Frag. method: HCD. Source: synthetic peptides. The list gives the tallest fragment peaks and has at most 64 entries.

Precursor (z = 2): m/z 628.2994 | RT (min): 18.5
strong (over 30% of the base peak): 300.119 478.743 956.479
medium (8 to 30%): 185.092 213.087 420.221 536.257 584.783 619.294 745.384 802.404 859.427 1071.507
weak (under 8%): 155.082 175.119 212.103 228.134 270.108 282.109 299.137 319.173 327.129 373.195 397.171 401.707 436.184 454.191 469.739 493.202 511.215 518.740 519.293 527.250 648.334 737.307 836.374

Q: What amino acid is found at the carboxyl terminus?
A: Arginine (R).

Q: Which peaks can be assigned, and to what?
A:
175.119  y1 +R
319.173  y3 +GS
420.221  y4 +T
519.293  y5 +V
648.334  y6 +E
745.384  y7 +P
373.195  y7^2
802.404  y8 +G
401.707  y8^2
859.427  y9 +G
956.479  y10 +P
478.743  y10^2
1071.507  y11 +D
536.257  y11^2
584.783  y12^2 +P
185.092  b2 +SP
300.119  b3 +D
397.171  b4 +P
454.191  b5 +G
511.215  b6 +G
737.307  b8 +PE
836.374  b9 +V
469.739  y10-H2O^2
527.250  y11-H2O^2
282.109  b3-H2O
436.184  b5-H2O
493.202  b6-H2O
619.294  parent-H2O^2
155.082  PG internal
212.103  PGG internal
213.087  PD internal
270.108  DPG internal
327.129  DPGG internal

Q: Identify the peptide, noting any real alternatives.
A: SPDPGGPEVTGSR
P(correct): 0.99

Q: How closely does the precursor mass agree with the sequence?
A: The error is +0.2 ppm, given a calculated m/z of 628.2993.

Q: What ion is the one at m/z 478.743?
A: Peak m/z 478.743 -> y10^2: the last 10 residues (PGGPEVTGSR), charge 2+.

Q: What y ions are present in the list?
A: y1, y3, y4, y5, y6, y7, y8, y9, y10, y11 and y12.

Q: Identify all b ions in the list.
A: b2, b3, b4, b5, b6, b8 and b9.